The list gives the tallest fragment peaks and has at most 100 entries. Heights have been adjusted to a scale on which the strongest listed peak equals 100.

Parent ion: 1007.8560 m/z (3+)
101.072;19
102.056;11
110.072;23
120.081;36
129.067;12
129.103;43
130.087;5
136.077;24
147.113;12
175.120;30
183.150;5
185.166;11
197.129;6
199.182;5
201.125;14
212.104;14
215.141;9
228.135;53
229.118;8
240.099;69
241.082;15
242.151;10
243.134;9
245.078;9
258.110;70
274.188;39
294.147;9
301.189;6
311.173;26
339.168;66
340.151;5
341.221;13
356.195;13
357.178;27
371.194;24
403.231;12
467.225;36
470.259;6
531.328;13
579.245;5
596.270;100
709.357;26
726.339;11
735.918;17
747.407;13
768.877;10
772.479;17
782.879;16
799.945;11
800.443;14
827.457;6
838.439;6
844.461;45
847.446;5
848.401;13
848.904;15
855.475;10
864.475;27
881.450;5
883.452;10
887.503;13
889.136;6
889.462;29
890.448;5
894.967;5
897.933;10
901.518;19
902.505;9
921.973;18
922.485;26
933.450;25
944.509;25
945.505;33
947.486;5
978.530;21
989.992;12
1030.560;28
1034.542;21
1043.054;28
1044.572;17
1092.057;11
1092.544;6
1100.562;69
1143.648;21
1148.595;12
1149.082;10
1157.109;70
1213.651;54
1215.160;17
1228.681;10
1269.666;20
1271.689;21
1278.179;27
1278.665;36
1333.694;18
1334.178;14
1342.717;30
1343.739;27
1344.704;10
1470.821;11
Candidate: (pyro)-QQVQELLDELDEQKAQLEEQLKEVR
Confidence: high
Alternatives: -
Modifications: cyclisation to pyroglutamate on the N-terminus | Precursor mass error: +5.3 ppm | Share of listed intensity explained: 64% | Cleavages seen: 22 of 24 | Protein: Epidermal growth factor receptor substrate 15 (EPS15, P42566) | Protein positions: 392-416 | Observed mass: 3020.546 Da
Annotation: 175.120 -> y1, 274.188 -> y2, 403.231 -> y3, 531.328 -> y4, 772.479 -> y6, 901.518 -> y7, 1030.560 -> y8, 1143.648 -> y9, 1271.689 -> y10, 1342.717 -> y11, 1470.821 -> y12, 735.918 -> y12++, 799.945 -> y13++, 864.475 -> y14++, 921.973 -> y15++, 978.530 -> y16++, 1043.054 -> y17++, 1100.562 -> y18++, 1157.109 -> y19++, 1213.651 -> y20++, 1278.179 -> y21++, 240.099 -> b2, 339.168 -> b3, 467.225 -> b4, 596.270 -> b5, 709.357 -> b6, 855.475 -> y14-H2O++, 1034.542 -> y17-NH3++, 1092.057 -> y18-NH3++, 1148.595 -> y19-NH3++, 1269.666 -> y21-NH3++, 1333.694 -> y22-NH3++, 579.245 -> b5-NH3, 212.104 -> a2, 311.173 -> a3, 201.125 -> internal-LD-CO, 215.141 -> internal-EL-CO, 228.135 -> internal-QV, 229.118 -> internal-LD, 242.151 -> internal-QL, 243.134 -> internal-EL, 245.078 -> internal-DE, 258.110 -> internal-QE, 356.195 -> internal-QVQ, 357.178 -> internal-VQE, 371.194 -> internal-QEL, 101.072 -> imm. Q, 102.056 -> imm. E, 800.443 -> y13++ isotope

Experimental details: The sample was taken from Homo sapiens. Conditions of this sample: material: cell line; strain: OVCA433. Protease for the digest: trypsin. The experiment used HCD for fragmentation.